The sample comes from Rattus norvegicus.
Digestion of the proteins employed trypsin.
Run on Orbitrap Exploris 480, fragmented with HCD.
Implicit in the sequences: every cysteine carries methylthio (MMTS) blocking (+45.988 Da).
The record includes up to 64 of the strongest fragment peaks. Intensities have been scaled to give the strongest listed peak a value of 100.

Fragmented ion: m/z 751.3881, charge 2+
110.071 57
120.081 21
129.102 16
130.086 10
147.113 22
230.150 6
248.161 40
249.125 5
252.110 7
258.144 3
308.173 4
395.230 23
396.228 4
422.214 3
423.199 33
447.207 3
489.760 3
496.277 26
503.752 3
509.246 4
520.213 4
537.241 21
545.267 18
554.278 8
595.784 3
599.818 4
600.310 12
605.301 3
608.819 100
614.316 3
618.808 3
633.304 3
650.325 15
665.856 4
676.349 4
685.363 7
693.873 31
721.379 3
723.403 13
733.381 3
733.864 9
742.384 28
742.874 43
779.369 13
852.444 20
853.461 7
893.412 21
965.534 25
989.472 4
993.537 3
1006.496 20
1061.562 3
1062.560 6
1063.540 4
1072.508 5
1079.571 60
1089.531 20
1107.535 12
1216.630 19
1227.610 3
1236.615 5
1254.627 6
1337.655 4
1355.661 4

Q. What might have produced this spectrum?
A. DGIHNLENITFTK, firm, 99%

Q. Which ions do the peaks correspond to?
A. [(147.113, "y1+ +K"), (248.161, "y2+ +T"), (395.230, "y3+ +F"), (496.277, "y4+ +T"), (723.403, "y6+ +NI"), (852.444, "y7+ +E"), (965.534, "y8+ +L"), (1079.571, "y9+ +N"), (1216.630, "y10+ +H"), (608.819, "y10++"), (693.873, "y12++ +GI"), (423.199, "b4+"), (537.241, "b5+ +N"), (650.325, "b6+ +L"), (779.369, "b7+ +E"), (893.412, "b8+ +N"), (447.207, "b8++"), (1006.496, "b9+ +I"), (503.752, "b9++"), (1107.535, "b10+ +T"), (554.278, "b10++"), (1355.661, "b12+ +FT"), (129.102, "y1-H2O+"), (130.086, "y1-NH3+"), (230.150, "y2-H2O+"), (1061.562, "y9-H2O+"), (599.818, "y10-H2O++"), (600.310, "y10-NH3++"), (685.363, "y12-NH3++"), (520.213, "b5-NH3+"), (633.304, "b6-NH3+"), (989.472, "b9-NH3+"), (1089.531, "b10-H2O+"), (545.267, "b10-H2O++"), (618.808, "b11-H2O++"), (1337.655, "b12-H2O+"), (258.144, "a3+"), (509.246, "a5+"), (742.384, "precursor-H2O++"), (742.874, "precursor-NH3++"), (249.125, "internal-TF"), (252.110, "internal-HN"), (308.173, "internal-GIH"), (422.214, "internal-GIHN"), (110.071, "H immonium"), (120.081, "F immonium")]

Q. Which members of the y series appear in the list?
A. y1, y2, y3, y4, y6, y7, y8, y9, y10 and y12.